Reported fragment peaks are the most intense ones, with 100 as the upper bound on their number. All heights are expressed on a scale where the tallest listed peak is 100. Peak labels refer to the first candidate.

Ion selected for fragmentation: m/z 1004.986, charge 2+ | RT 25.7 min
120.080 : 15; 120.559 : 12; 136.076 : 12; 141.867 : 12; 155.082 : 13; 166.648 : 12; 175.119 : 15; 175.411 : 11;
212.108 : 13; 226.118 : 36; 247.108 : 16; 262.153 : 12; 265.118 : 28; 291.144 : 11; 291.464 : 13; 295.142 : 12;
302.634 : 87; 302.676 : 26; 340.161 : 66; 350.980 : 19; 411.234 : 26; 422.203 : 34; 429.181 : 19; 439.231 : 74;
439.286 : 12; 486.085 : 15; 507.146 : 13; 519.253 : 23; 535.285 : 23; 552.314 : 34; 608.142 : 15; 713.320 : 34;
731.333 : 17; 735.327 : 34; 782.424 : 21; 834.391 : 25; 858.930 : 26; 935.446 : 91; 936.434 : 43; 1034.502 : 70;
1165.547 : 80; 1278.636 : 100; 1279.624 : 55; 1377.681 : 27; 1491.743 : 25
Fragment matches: imm. Y (136.076); internal PG (155.082); y1 (175.119); internal PGA (226.118); y2 (262.153); a2 (265.118); internal PGAN (340.161); b4-H2O (429.181); internal PGANV (439.231); y4 (519.253); internal PGANVL (552.314); b7-H2O (713.320); b7 (731.333); y6 (735.327); y7 (834.391); y16 2+ (858.930); y8 (935.446); y9 (1034.502); y10 (1165.547); y11 (1278.636); y12 (1377.681); y13 (1491.743)
Top hit: EYPGANVLMVTVTDQESR 0.99
Chemical formula: C85H137N23O31S
Intensity explained: 63%
Order not shown by the fragments: E1-Y2, P3-A5, T13-D14, Q15-E16

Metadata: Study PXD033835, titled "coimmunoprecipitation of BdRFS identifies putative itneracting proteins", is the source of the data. Source species: Brachypodium distachyon. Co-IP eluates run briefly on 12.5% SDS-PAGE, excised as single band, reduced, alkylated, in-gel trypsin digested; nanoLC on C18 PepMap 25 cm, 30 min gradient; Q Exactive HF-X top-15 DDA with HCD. Recorded for this sample: material: leaf; health: healthy; extract: co-immunoprecipitation eluate, in-gel trypsin digest. The enzyme used for digestion was trypsin. Frag. method: HCD.